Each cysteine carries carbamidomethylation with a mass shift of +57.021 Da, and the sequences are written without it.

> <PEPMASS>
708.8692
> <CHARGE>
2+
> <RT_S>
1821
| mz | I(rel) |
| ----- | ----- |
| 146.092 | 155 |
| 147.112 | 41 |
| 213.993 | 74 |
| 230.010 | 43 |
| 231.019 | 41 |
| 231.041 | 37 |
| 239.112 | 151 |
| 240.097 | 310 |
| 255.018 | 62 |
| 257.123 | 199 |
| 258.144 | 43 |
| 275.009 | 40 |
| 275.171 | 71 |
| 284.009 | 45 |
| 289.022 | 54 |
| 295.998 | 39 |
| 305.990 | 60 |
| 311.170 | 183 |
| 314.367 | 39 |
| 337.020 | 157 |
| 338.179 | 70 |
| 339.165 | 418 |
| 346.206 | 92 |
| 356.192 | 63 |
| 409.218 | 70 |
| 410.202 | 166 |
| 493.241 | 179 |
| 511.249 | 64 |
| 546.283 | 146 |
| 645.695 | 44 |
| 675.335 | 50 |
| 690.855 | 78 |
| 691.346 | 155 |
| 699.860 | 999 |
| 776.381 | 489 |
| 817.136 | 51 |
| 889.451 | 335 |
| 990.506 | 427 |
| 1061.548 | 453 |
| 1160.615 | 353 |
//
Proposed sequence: QQVATLTEAEAQK
Reliability: firm, 99%
Formula: C59H101N17O23
Calculated mass: 1415.7256 Da
Precursor mass error: -1.3 ppm
Share of listed intensity explained: 77%
Species: Homo sapiens
Marked peaks: 147.112 [y(1)], 239.112 [b(2)-H2O], 240.097 [b(2)-NH3], 257.123 [b(2)], 258.144 [y(2)-NH3], 275.171 [y(2)], 338.179 [b(3)-H2O], 339.165 [b(3)-NH3], 346.206 [y(3)], 356.192 [b(3)], 409.218 [b(4)-H2O], 410.202 [b(4)-NH3], 511.249 [b(5)-NH3], 546.283 [y(5)], 675.335 [y(6)], 699.860 [precursor-H2O(2+)], 776.381 [y(7)], 889.451 [y(8)], 990.506 [y(9)], 1061.548 [y(10)], 1160.615 [y(11)]

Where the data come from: The sample originates from Homo sapiens. The fragmentation method was HCD.